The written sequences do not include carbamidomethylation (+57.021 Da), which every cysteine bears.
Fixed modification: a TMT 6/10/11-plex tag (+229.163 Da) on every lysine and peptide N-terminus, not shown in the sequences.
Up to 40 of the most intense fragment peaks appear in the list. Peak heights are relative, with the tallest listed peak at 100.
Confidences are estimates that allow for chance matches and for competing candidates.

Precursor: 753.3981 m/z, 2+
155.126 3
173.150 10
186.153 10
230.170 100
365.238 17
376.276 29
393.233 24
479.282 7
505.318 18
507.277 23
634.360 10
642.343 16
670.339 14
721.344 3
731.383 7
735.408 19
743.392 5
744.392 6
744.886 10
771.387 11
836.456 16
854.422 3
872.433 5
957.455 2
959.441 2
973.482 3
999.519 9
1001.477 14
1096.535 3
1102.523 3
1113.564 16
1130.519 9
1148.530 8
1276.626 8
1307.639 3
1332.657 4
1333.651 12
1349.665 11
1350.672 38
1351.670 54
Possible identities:
#1 YNYTTEEK | firm, 99%
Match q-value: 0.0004
Explained peaks:
- y1, 376.276
- y2, 505.318
- y3, 634.360
- y4, 735.408
- y5, 836.456
- y6, 999.519
- y7, 1113.564
- b1, 393.233
- b2, 507.277
- b3, 670.339
- b4, 771.387
- b5, 872.433
- b6, 1001.477
- b7, 1130.519
- y7-NH3, 1096.535
- b5-H2O, 854.422
- a1, 365.238
- a2, 479.282
- a3, 642.343
- a4, 743.392
- a6, 973.482
- a7, 1102.523
- p-H2O++, 744.392
- p-NH3++, 744.886
- whole tag, 230.170

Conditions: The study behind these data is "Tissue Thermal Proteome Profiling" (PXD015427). organism=Rattus norvegicus. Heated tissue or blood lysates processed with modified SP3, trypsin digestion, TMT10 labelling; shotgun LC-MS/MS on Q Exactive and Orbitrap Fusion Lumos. Proteolysis: trypsin. Fragmented by HCD.